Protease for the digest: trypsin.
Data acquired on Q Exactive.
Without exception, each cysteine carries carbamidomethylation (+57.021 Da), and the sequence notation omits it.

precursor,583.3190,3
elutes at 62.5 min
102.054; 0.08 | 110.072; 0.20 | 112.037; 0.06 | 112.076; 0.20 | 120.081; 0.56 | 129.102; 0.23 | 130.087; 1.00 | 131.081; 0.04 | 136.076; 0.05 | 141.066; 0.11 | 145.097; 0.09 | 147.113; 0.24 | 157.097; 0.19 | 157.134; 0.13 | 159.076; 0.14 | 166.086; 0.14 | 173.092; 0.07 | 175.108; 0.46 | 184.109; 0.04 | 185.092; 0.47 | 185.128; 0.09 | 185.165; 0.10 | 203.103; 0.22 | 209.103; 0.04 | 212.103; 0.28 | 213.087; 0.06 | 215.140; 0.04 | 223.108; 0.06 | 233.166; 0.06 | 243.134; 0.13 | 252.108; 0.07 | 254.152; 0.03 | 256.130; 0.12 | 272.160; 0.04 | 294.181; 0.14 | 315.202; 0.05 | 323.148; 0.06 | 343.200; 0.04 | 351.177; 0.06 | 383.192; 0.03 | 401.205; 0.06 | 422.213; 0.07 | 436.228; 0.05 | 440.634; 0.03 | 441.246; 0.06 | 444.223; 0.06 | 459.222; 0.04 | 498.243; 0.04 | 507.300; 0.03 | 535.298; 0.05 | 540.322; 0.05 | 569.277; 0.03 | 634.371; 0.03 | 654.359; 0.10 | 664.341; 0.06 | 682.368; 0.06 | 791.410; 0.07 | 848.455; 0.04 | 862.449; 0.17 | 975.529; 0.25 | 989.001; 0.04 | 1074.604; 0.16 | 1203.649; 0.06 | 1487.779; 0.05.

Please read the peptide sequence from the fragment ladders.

The neutral mass calculated from the precursor m/z 583.3190 and charge 3+ is 1746.935 Da.

y ladder (C-terminus first), start = water + proton (19.018):
y1 147.113: +128.095 = K
y2 294.181: +147.068 = F
y3 441.246: +147.065 = F
y4 540.322: +99.076 = V
y5 654.359: +114.037 = N
y6 791.410: +137.051 = H
y7 862.449: +71.039 = A
y8 975.529: +113.080 = L/I
y9 1074.604: +99.075 = V
y10 1203.649: +129.045 = E
Intact peptide (MH+) less the final y ion: 544.29 = residues not identified by this step

The steps fix [544.29 Da]EVLAHNVFFK, where a mass stands for residues that they leave open. Leu and Ile weigh the same, so both are written L.

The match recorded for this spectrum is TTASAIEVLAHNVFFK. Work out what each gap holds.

- TTASAI: calculated 544.286, observed 544.29
Whole peptide: calculated 1746.930 Da, measured 1746.935.

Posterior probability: 99%
Fragment assignments:
- y1 +K, 147.113
- y2 +F, 294.181
- y3 +F, 441.246
- y4 +V, 540.322
- y5 +N, 654.359
- y6 +H, 791.410
- y7 +A, 862.449
- y8 +L, 975.529
- y9 +V, 1074.604
- y10 +E, 1203.649
- b2 +TT, 203.103
- y1-H2O, 129.102
- y1-NH3, 130.087
- b2-H2O, 185.092
- b3-H2O, 256.130
- a2, 175.108
- AS-CO internal, 131.081
- AS-H2O internal, 141.066
- TA-CO internal, 145.097
- AI-CO internal, 157.134
- AS internal, 159.076
- TA internal, 173.092
- AI internal, 185.128
- AH internal, 209.103
- IE-CO internal, 215.140
- IE internal, 243.134
- HN internal, 252.108
- SAI internal, 272.160
- AHN internal, 323.148
- HNV internal, 351.177
- AHNV internal, 422.213
- LAHN internal, 436.228
- HNVF internal, 498.243
- imm(E), 102.054
- imm(H), 110.072
- imm(F), 120.081